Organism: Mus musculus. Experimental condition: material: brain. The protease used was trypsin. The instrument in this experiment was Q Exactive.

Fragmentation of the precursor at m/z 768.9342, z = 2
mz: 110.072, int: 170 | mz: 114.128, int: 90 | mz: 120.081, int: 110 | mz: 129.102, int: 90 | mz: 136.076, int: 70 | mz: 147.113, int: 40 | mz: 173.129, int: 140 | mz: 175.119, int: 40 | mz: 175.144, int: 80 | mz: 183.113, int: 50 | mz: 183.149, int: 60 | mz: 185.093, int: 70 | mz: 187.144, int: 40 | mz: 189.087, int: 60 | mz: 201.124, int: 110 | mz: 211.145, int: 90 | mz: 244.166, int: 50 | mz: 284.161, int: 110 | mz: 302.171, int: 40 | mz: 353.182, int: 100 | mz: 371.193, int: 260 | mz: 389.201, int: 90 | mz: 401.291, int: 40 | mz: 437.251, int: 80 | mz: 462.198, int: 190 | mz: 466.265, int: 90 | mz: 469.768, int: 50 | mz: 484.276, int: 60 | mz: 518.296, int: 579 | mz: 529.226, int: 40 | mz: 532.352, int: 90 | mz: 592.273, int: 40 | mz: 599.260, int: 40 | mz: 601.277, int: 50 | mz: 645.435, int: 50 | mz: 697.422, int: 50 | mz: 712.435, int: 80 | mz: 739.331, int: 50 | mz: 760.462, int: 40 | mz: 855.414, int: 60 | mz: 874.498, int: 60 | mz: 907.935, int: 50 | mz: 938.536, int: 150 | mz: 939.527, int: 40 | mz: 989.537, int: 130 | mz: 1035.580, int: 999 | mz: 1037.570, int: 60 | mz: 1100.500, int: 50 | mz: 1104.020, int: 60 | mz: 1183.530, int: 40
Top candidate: STLSLPPEPVDIIR
Confidence: near certain, 99%
Formula: C69H117N17O22
Calculated monoisotopic mass: 1535.8559 Da
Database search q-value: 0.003
From protein: Potassium voltage-gated channel subfamily B member 2 (Kcnb2, A6H8H5)
Location: 16-29
Measured neutral mass: 1535.854 Da
Order not shown by the fragments: S1-T2, P7-E8, P9-D11
Peak annotations: y(1) (175.119); y(3) (401.291); y(6) (712.435); y(8) (938.536); y(8)^2+ (469.768); y(9) (1035.580); y(9)^2+ (518.296); b(2) (189.087); b(3) (302.171); b(4) (389.201); b(3)-H2O (284.161); b(4)-H2O (371.193); b(5)-H2O (484.276); LS-CO internal (173.129); LS-H2O internal (183.113); LP-CO internal (183.149); LS internal (201.124); LP internal (211.145)